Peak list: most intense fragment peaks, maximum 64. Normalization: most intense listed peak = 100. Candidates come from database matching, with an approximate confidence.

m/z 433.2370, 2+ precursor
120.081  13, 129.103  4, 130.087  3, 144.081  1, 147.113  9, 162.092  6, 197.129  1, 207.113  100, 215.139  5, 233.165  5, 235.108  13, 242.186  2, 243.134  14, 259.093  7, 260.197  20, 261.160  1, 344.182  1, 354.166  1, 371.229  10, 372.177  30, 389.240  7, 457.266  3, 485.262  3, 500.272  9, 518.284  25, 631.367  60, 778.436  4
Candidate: SFIEEIK
Chance of being right: 50%
Next best: SFLEELK (50%)
I/L variants: identical fragment masses.
Observed mass: 864.459 Da
Assigned peaks under the best match:
120.081  13 <immonium F>, 129.103  4 <y1-H2O>, 130.087  3 <y1-NH3>, 144.081  1 <n/a>, 147.113  9 <y1>, 162.092  6 <n/a>, 197.129  1 <n/a>, 207.113  100 <a2>, 215.139  5 <int IE-CO>, 233.165  5 <int FI-CO>, 235.108  13 <b2>, 242.186  2 <y2-H2O>, 243.134  14 <int IE>, 259.093  7 <int EE>, 260.197  20 <y2>, 261.160  1 <int FI>, 344.182  1 <n/a>, 354.166  1 <int IEE-H2O>, 371.229  10 <y3-H2O>, 372.177  30 <int IEE>, 389.240  7 <y3>, 457.266  3 <n/a>, 485.262  3 <int IEEI>, 500.272  9 <y4-H2O>, 518.284  25 <y4>, 631.367  60 <y5>, 778.436  4 <y6>

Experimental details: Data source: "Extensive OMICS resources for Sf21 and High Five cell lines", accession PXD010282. Species in the dataset: Spodoptera frugiperda and Trichoplusia ni. Conditions of this sample: strain: High Five; material: cells; extract: tryptic peptides, high pH reversed-phase prefractionated; method: MaxQuant Andromeda peak list, HCD FTMS. The digest was prepared with trypsin. The software merged each recognised isotope cluster into one peak at charge 1.